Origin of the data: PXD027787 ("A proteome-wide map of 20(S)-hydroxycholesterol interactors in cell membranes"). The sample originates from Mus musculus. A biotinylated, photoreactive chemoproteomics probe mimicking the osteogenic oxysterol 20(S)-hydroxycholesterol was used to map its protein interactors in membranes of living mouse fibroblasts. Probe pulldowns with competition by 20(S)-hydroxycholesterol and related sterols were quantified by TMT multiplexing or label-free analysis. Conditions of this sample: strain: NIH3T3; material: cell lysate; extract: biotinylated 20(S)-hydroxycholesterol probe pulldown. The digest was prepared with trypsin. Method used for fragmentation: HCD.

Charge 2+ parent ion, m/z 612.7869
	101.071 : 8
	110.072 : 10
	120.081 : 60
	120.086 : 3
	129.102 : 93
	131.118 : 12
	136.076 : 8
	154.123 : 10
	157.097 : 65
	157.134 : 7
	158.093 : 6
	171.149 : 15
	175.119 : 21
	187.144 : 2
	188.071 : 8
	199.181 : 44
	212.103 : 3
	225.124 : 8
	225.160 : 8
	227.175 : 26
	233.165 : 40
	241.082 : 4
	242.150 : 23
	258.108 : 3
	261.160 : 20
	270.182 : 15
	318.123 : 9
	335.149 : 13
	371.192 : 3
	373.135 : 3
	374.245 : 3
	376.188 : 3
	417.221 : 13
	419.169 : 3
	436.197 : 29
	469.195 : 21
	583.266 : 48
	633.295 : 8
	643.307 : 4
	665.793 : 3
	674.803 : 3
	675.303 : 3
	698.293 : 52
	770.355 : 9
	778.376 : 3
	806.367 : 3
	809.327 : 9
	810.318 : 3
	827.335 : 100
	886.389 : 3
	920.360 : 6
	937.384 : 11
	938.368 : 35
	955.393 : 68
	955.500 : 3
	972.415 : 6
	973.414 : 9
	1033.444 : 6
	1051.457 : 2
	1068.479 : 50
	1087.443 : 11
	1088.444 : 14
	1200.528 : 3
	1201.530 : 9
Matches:
  [Carbamyl]-ILQEDFTC[Carbamidomethyl]R [very likely, 85%]
Molecular formula: C51H81N15O18S; Calculated monoisotopic mass: 1223.5605 Da; Intensity explained: 68%; Protein match: Prolow-density lipoprotein receptor-related protein 1 (Lrp1, Q91ZX7); Location: 2511-2519; Precursor neutral mass: 1223.559 Da; Residues whose order the peaks leave open: none
Peaks accounted for:
101.071  imm. Q
120.081  imm. F
129.102  a1
157.097  b1
158.093  y1-NH3
175.119  y1
242.150  LQ internal
258.108  QE internal
270.182  b2
318.123  y2-NH3
335.149  y2
371.192  LQE internal
373.135  QED internal
419.169  y3-NH3
436.197  y3
469.195  y7-H2O 2+
583.266  y4
698.293  y5
809.327  y6-H2O
827.335  y6
937.384  y7-H2O
938.368  y7-NH3
955.393  y7
1051.457  y8-NH3
1068.479  y8